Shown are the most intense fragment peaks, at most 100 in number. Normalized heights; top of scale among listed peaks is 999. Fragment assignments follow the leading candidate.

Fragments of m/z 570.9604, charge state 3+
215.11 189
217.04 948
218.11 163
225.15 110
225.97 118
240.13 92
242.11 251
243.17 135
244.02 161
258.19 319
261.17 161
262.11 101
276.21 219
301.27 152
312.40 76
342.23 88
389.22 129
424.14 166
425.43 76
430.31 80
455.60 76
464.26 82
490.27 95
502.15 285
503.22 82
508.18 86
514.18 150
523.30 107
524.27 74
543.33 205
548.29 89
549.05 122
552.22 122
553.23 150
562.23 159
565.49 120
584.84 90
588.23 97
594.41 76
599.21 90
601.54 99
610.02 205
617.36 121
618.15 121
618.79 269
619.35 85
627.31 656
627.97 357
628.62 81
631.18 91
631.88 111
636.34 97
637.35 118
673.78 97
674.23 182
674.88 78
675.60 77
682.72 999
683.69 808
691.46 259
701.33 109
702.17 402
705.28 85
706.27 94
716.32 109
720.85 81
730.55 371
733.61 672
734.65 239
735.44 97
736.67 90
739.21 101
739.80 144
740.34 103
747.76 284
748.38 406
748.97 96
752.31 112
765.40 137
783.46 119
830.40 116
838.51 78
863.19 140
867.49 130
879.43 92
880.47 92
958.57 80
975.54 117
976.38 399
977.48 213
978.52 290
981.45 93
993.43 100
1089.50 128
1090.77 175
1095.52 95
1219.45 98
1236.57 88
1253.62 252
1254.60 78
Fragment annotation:
276.21	y2 +EK
389.22	y3 +L
502.15	y4 +L
617.36	y5 +D
730.55	y6 +L
867.49	y7 +H
1095.52	y9 +NN
1253.62	y11 +GT
627.31	y11 2+
691.46	y12 2+ +Q
748.38	y13 2+ +L
217.04	b2 +SE
425.43	y7-H2O 2+
258.19	b5 2+ or y2-H2O
981.45	b9 or y8
503.22	y4 iso1
1254.60	y11 iso1
Best match: SELQGTNNHLDLLEK [very strong]
Molecular formula: C72H119N21O27 | Calculated mass: 1709.8584 Da | Error: +0.6 ppm | Intensity explained: 26% | Cleavages seen: 10 of 14 | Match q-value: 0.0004 | Neutral mass: 1709.859 Da

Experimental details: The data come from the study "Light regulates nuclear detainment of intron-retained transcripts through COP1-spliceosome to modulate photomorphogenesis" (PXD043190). The origin of the sample is Arabidopsis thaliana. Recorded for this sample: genotype: DCS5 overexpression (YFP tag); treatment: immunoprecipitation bait DCS5 (YFP tag). Enzyme used for proteolysis: trypsin. The spectra come from Orbitrap Fusion, and fragmentation was by HCD. MS2 resolution: low (0.5 m/z tolerance).